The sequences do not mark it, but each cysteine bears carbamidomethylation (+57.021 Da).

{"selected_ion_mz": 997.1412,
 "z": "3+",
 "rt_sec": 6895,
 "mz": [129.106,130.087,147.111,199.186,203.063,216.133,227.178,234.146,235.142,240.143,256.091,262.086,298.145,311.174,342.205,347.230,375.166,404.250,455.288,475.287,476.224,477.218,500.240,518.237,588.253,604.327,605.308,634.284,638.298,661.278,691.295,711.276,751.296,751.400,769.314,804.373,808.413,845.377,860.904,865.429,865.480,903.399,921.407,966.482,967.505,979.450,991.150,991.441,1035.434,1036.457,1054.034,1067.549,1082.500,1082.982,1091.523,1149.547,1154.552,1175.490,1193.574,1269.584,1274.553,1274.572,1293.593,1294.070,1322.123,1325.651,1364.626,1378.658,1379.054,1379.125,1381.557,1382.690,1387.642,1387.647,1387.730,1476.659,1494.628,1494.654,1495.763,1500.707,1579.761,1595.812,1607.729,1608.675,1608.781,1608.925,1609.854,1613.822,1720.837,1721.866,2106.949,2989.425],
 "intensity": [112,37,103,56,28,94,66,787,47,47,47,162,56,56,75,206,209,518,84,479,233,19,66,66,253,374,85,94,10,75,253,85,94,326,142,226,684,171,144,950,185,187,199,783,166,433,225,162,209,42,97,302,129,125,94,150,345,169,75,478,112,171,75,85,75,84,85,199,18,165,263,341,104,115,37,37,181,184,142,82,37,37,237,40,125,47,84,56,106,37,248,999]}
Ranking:
* NM(diox)ITGTSQADCAVLIIDSTTGGFEAGISK (75%)
* other (25%)
Peaks accounted for: p = 2989.425; y9 = 865.429; y2 = 234.146; y10 = 966.482; y8 = 808.413; y4 = 404.250; y5 = 475.287; y13 = 1269.584; y6 = 604.327; y12 = 1154.552; y14 = 1382.690; y7 = 751.400; y11 = 1067.549; b13 = 1381.557; b20-H2O = 2106.949; b15 = 1607.729; p-H2O+++ = 991.150; y3 = 347.230; b14 = 1494.654; y15 = 1495.763; b16 = 1720.837; y1 = 147.111; y21-H2O++ = 1054.034; y2-H2O = 216.133; internal LIID = 455.288; y1-NH3 = 130.087; b14-H2O = 1476.659

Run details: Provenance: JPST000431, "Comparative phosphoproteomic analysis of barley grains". The digest was prepared with trypsin. Run on TripleTOF 5600.